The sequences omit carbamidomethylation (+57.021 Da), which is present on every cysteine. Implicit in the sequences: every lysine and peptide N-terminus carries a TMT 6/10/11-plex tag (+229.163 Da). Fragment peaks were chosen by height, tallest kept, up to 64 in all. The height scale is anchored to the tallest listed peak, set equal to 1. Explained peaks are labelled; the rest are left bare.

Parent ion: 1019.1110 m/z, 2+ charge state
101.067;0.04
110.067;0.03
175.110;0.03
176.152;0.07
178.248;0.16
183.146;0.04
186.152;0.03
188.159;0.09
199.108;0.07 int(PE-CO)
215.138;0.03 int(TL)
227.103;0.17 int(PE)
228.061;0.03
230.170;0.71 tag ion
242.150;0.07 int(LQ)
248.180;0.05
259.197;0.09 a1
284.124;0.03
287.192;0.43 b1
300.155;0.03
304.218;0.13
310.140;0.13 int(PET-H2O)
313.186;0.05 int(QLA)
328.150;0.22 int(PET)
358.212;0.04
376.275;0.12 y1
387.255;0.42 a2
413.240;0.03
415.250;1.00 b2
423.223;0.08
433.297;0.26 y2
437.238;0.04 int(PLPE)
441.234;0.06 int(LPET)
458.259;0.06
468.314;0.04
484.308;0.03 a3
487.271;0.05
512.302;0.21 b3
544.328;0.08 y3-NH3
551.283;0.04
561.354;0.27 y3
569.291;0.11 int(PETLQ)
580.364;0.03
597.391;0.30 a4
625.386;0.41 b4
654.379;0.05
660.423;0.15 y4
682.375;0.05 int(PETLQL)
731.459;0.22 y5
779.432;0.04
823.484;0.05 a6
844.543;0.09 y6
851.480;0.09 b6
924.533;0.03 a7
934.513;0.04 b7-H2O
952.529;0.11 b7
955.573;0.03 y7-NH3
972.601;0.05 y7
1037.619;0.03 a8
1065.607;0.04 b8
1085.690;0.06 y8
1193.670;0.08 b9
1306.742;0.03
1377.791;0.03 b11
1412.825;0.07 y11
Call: GQPLPETLQLAVQGK
Probability: 0.99
PTMs: only the fixed ones | Monoisotopic mass: 2036.2036 Da | Matched intensity: 84% | Bonds covered: 13 of 14 | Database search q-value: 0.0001 | Organism: Homo sapiens | Order not fixed by the main ion series: P5-E6

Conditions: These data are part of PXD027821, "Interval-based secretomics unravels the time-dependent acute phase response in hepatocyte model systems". Derived from Homo sapiens. Experimental condition: material: secretome (cell culture supernatant). Digestion was done with trypsin. Analysis was carried out on Q Exactive.